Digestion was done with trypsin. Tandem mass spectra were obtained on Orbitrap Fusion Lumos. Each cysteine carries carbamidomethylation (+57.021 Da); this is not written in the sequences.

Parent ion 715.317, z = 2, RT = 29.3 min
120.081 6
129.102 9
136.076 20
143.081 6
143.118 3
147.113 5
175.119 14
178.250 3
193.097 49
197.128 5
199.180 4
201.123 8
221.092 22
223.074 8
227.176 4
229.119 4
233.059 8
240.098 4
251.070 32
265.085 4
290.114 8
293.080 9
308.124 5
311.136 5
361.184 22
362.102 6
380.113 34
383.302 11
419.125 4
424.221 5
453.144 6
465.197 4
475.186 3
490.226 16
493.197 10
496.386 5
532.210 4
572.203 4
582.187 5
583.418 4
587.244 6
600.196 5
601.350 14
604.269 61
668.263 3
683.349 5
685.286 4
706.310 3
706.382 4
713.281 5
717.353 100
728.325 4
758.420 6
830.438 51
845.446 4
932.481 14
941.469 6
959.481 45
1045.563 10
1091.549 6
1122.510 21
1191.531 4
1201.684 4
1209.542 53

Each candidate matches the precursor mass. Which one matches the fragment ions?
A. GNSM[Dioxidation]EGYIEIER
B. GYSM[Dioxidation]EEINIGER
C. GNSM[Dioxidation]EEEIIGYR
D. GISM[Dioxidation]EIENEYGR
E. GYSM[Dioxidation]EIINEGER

Answer: E
Ion matches (b and y): 1 for A, 9 for B, 1 for C, 1 for D and 13 for E.

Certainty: probable, 90%
Identified fragments: 175.119 y1 | 361.184 y3 | 490.226 y4 | 604.269 y5 | 717.353 y6 | 830.438 y7 | 959.481 y8 | 1122.510 y9 | 1209.542 y10 | 221.092 b2 | 308.124 b3 | 600.196 b5 | 713.281 b6 | 587.244 y5-NH3 | 941.469 y8-H2O | 1191.531 y10-H2O | 290.114 b3-H2O | 453.144 b4-H2O | 582.187 b5-H2O | 193.097 a2 | 572.203 a5 | 685.286 a6 | 706.310 precursor-H2O²⁺ | 199.180 internal-II-CO | 223.074 internal-SM[Dioxidation]-CO | 227.176 internal-II | 233.059 internal-SM[Dioxidation]-H2O | 251.070 internal-SM[Dioxidation] | 265.085 internal-M[Dioxidation]E-CO | 293.080 internal-M[Dioxidation]E | 362.102 internal-SM[Dioxidation]E-H2O | 380.113 internal-SM[Dioxidation]E | 493.197 internal-SM[Dioxidation]EI | 136.076 imm. Y